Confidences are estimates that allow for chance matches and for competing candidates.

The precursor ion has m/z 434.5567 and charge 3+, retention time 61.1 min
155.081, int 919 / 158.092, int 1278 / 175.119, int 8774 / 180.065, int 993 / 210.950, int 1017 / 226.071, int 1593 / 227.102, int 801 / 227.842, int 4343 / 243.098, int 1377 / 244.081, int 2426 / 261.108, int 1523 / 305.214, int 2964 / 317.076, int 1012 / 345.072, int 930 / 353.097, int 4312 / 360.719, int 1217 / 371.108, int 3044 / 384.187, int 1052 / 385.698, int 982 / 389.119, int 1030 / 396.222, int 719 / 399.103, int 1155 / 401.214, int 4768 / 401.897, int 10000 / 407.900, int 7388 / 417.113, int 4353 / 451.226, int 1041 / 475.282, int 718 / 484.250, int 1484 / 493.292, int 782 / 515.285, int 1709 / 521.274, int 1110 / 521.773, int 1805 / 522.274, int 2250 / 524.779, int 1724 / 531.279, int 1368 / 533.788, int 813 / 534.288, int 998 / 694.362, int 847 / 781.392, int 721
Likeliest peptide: [+304.2071]-TSART[+79.9663]PER, 95%
Formula: C44[13C]7H90N15[15N]2O20P; Calculated mass: 1300.6461 Da; Precursor mass error: +1.6 ppm; Intensity explained: 41%; Taxon: Homo sapiens; Neutral mass: 1300.648 Da
Peak assignments:
175.119: y1 +R
401.214: y3 +PE
493.292: b2 +[+304.2071]-TS
360.719: b4^2 +AR
451.226: b5^2 +T[+79.9663]
158.092: y1-NH3
384.187: y3-NH3
484.250: y4-H3PO4
475.282: b2-H2O
515.285: b7-H3PO4^2
401.897: parent-H3PO4^3
305.214: whole tag

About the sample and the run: The sample analysed here came from Homo sapiens. Sample conditions: method: TMTpro 18-plex, Orbitrap HCD MS2. Peptides were generated by digestion with trypsin. Precursors were fragmented using HCD.